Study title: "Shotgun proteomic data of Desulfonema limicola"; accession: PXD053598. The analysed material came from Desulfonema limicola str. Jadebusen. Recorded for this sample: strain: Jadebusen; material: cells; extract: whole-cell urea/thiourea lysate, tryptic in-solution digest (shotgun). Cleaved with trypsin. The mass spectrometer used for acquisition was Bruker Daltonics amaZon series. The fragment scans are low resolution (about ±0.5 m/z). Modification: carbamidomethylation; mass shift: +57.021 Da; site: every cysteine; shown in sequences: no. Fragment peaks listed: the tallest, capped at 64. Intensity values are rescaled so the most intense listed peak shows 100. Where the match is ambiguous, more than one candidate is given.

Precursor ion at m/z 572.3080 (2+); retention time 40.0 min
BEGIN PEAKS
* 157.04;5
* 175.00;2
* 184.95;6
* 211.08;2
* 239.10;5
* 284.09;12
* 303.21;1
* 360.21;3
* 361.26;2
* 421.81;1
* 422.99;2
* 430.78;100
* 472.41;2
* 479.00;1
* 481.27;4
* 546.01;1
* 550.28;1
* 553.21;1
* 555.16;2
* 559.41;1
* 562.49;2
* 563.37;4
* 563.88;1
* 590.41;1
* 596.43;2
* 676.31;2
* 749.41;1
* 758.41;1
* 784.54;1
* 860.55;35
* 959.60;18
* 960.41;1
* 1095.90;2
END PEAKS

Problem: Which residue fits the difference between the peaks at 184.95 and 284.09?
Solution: The spacing comes out at 99.14. That corresponds to valine (V), residue mass 99.07.

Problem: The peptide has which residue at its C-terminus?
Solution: R = arginine.

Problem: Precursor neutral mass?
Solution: By the relation M = (m/z − 1.00728) × 2, M is 1142.601 Da.

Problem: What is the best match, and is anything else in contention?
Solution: AIVPSGASTGQR, confident

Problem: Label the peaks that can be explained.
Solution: 175.00 (y1), 184.95 (b2), 284.09 (b3), 303.21 (y2), 360.21 (y3), 430.78 (y9^2+), 563.37 (prec-H2O^2+), 596.43 (b7), 860.55 (y9), 959.60 (y10), 960.41 (y10 iso1)